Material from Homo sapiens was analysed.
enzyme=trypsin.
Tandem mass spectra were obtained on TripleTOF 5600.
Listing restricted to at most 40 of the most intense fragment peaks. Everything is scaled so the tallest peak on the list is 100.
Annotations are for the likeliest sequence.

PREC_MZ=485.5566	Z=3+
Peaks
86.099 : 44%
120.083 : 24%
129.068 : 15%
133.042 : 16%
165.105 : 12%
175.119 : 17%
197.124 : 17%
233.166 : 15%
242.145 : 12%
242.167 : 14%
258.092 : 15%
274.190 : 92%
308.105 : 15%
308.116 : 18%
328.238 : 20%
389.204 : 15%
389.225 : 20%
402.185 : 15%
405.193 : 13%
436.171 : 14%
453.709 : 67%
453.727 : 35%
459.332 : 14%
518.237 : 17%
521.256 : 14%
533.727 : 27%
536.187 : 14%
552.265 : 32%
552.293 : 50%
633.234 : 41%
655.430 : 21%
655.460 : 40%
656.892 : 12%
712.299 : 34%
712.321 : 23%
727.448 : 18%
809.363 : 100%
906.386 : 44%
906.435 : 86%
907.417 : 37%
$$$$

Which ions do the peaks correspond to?
175.12 → y1
274.19 → y2
712.30 → y5
809.36 → y6
453.71 → y7++
533.73 → y8++
129.07 → b2
389.23 → b4
633.23 → int. PPC(cam)YD
86.10 → imm. L/I
120.08 → imm. F
133.04 → imm. C(cam)

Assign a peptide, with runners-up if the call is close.
GAIFC(cam)PPC(cam)YDVR (99%)

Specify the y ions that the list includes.
y1, y2, y5, y6, y7 and y8.

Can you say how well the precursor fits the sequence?
The error is -0.2 ppm relative to the theoretical m/z of 485.5567.

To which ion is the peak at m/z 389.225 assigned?
At m/z 389.225: b4, corresponding to the first 4 residues (GAIF), charge 1+.